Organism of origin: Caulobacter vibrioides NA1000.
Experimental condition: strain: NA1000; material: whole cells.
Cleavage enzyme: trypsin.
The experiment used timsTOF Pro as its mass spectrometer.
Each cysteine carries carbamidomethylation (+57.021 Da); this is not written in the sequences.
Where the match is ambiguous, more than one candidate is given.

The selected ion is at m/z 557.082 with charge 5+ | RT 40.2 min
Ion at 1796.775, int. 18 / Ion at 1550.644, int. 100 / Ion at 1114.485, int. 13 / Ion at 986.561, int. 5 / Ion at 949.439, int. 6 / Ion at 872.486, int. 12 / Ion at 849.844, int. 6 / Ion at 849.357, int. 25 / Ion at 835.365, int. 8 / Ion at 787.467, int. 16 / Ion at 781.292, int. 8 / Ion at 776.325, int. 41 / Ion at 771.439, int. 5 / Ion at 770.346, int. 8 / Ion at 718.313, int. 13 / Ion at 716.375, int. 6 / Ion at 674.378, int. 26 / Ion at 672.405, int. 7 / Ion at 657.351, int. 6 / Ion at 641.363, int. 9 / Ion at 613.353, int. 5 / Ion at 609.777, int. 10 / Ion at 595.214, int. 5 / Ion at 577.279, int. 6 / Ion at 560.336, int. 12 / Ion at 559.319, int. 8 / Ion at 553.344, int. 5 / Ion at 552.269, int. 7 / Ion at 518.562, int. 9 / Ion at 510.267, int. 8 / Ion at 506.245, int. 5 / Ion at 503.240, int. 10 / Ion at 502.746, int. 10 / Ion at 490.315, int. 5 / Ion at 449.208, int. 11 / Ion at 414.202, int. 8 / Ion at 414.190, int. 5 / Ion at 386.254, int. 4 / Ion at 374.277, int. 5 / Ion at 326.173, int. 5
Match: HRPDYTPHVDCGDFVVVINADKVK, probability 99%
PTMs: only the fixed ones
Calculated mass: 2780.3704 Da
From protein: Large ribosomal subunit protein uL13 (rplM, A0A0H3C7X8)
Taxon: Caulobacter vibrioides
Assignments: 374.277 y3 | 560.336 y5 | 674.378 y6 | 787.467 y7 | 506.245 b4 | 770.346 b6 | 502.746 b8 2+ | 552.269 b9 2+ | 609.777 b10 2+ | 718.313 b12 2+ | 1550.644 b13 | 849.357 b14 2+ | 1796.775 b15 | 657.351 y6-NH3